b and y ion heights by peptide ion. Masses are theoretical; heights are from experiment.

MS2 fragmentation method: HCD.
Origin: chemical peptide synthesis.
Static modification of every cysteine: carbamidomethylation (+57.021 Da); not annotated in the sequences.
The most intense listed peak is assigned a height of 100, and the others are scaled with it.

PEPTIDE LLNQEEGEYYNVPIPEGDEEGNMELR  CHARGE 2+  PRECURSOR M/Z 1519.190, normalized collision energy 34
> 175.1190 36 = y1;
> 288.2030 31 = y2;
> 977.4357 43 = y8;
> 1375.5795 100 = y12;
> 1585.7163 96 = y14

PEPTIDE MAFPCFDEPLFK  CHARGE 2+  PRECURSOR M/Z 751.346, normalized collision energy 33
> 147.1128 21 = y1;
> 203.0849 91 = b2;
> 294.1812 39 = y2;
> 350.1533 22 = b3;
> 407.2653 4 = y3;
> 504.3181 86 = y4;
> 528.2469 8 = y8^2+;
> 576.7733 87 = y9^2+;
> 633.3607 22 = y5;
> 650.3076 8 = y10^2+;
> 748.3876 22 = y6;
> 895.4560 50 = y7;
> 1055.4867 56 = y8;
> 1152.5394 100 = y9;
> 1299.6078 7 = y10;
> 1370.6449 3 = y11

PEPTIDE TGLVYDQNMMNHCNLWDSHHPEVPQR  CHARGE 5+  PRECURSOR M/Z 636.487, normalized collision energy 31
> 159.0764 37 = b2;
> 175.1190 68 = y1;
> 272.1605 79 = b3;
> 371.2289 28 = b4;
> 400.2303 17 = y3;
> 431.7301 3 = y7^2+;
> 499.2987 12 = y4;
> 534.2922 21 = b5;
> 543.7756 7 = y9^2+;
> 592.2741 20 = y14^3+;
> 601.2891 35 = y10^2+;
> 637.9604 17 = y15^3+;
> 649.3192 6 = b6;
> 675.9747 6 = y16^3+;
> 694.3287 20 = y11^2+;
> 702.8054 16 = b12^2+;
> 719.6549 25 = y17^3+;
> 725.3940 100 = y6;
> 750.8707 12 = y12^2+;
> 763.3351 37 = y18^3+;
> 777.3777 24 = b7;
> 801.3494 12 = y19^3+;
> 844.0356 25 = y20^3+;
> 862.4530 19 = y7;
> 882.3779 53 = y21^3+;
> 887.9075 8 = y14^2+;
> 891.4207 8 = b8;
> 959.4161 9 = b24^3+;
> 1013.4584 16 = y16^2+;
> 1086.5439 1 = y9;
> 1201.5204 4 = y19^2+;
> 1201.5708 2 = y10

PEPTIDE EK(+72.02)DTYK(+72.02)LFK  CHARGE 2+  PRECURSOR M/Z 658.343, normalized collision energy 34
> 147.1128 40 = y1;
> 294.1812 52 = y2;
> 330.1660 10 = b2;
> 407.2653 42 = y3;
> 445.1929 4 = b3;
> 607.3813 41 = y4;
> 770.4447 36 = y5;
> 871.4924 40 = y6;
> 986.5193 100 = y7;
> 1186.6354 2 = y8

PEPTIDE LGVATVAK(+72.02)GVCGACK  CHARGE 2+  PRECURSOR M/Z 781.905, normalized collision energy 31
> 147.1128 44 = y1;
> 171.1128 78 = b2;
> 270.1812 100 = b3;
> 307.1435 1 = y2;
> 341.2183 41 = b4;
> 378.1806 1 = y3;
> 435.2020 10 = y4;
> 435.2582 4 = b9^2+;
> 442.2660 35 = b5;
> 541.3344 17 = b6;
> 564.8077 5 = b11^2+;
> 595.2327 1 = y5;
> 612.3715 9 = b7;
> 694.3011 5 = y6;
> 696.8524 3 = y13^2+;
> 725.3630 9 = y14^2+;
> 812.4876 1 = b8;
> 869.5091 3 = b9;
> 1222.5918 2 = y11;
> 1256.6667 2 = b13;
> 1392.6974 10 = y13